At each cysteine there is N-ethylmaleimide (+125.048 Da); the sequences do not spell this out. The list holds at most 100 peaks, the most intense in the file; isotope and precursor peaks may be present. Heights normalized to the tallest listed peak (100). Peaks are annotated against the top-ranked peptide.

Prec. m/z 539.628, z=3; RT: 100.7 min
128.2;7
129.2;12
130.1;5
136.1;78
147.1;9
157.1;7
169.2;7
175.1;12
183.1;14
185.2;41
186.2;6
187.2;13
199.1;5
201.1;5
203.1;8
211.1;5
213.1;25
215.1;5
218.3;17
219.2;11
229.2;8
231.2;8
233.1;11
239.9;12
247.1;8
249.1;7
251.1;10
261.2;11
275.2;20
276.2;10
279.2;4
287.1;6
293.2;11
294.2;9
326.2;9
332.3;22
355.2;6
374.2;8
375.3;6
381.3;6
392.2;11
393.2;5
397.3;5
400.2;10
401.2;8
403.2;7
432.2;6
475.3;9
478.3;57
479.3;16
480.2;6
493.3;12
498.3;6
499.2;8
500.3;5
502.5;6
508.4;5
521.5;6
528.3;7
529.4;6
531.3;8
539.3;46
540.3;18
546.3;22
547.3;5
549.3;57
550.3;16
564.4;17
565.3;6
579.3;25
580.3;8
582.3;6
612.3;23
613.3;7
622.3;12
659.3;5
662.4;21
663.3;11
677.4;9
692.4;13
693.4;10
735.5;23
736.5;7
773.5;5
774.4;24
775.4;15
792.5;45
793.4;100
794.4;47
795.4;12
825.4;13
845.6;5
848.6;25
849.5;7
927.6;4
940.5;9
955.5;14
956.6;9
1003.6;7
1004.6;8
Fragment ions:
  147.1 y(1)
  218.3 y(2)
  381.3 y(3)
  478.3 y(4)
  239.9 y(4)^2
  549.3 y(5)
  662.4 y(6)
  825.4 y(7)
  940.5 y(8)
  293.2 b(2)
  392.2 b(3)
  493.3 b(4)
  564.4 b(5)
  677.4 b(6)
  792.5 b(7)
  955.5 b(8)
  129.2 y(1)-18
  531.3 y(5)-18
  475.3 b(4)-18
  546.3 b(5)-18
  774.4 b(7)-18
  128.2 a(1)
  275.2 b(2)-18 or y(5)^2
  136.1 imm Y
  479.3 y(4)+i
  547.3 b(5)-18+i
  550.3 y(5)+i
  565.3 b(5)+i
  663.3 y(6)+i
  775.4 b(7)-18+i
  956.6 b(8)+i
Sequence: [Acetyl]-LHVTALDYLAPYAK
Estimated probability: 0.80
Observed mass: 1615.862 Da

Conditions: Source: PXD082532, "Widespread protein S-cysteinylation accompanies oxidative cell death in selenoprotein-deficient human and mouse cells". Species listed for the study: Homo sapiens and Mus musculus. Conditions of this sample: extract: in-gel tryptic digest. Digestion was done with trypsin. Instrument: Orbitrap Fusion Lumos (fragmentation by HCD). Low-resolution MS/MS; allow 0.5 m/z on fragment masses.